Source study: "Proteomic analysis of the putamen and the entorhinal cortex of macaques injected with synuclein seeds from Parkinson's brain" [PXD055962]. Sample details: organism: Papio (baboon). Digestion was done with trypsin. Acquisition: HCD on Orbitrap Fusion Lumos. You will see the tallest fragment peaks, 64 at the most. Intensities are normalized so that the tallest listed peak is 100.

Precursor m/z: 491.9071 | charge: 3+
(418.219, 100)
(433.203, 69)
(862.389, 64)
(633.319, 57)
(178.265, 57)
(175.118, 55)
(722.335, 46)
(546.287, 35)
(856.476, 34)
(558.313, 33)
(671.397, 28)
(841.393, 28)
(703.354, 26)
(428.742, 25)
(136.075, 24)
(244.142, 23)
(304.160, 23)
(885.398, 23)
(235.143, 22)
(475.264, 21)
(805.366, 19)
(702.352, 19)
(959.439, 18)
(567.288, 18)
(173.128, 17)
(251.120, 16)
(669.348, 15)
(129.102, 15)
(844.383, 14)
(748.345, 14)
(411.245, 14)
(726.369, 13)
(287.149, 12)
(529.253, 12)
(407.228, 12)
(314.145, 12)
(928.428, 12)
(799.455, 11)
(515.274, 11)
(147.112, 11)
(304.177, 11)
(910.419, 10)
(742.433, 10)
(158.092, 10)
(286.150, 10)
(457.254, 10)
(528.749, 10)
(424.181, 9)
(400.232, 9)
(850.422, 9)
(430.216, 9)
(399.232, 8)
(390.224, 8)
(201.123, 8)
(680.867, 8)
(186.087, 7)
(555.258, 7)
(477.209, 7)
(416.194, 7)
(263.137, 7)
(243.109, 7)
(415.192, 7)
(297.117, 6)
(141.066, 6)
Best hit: FRNPPGGDSLEER
Confidence: near certain
Modifications: none
Precursor error: -0.9 ppm
Protein match: Cell cycle control protein 50A (TMEM30A, A0A096NYP1)
Order not fixed by the main ion series: F1-R2
Assignments: 158.092: y1-NH3; 173.128: SL-CO internal; 175.118: y1; 201.123: SL internal; 286.150: y2-H2O; 287.149: b2-NH3; 304.160: y2; 304.177: b2; 390.224: a3; 415.192: y3-H2O; 418.219: b3; 424.181: PPGGD internal; 433.203: y3; 515.274: b4; 528.749: y10++; 529.253: y10++ iso1; 546.287: y4; 633.319: y5; 669.348: b6; 726.369: b7; 748.345: y6; 805.366: y7; 841.393: b8; 844.383: y8-H2O; 862.389: y8; 910.419: b9-H2O; 928.428: b9; 959.439: y9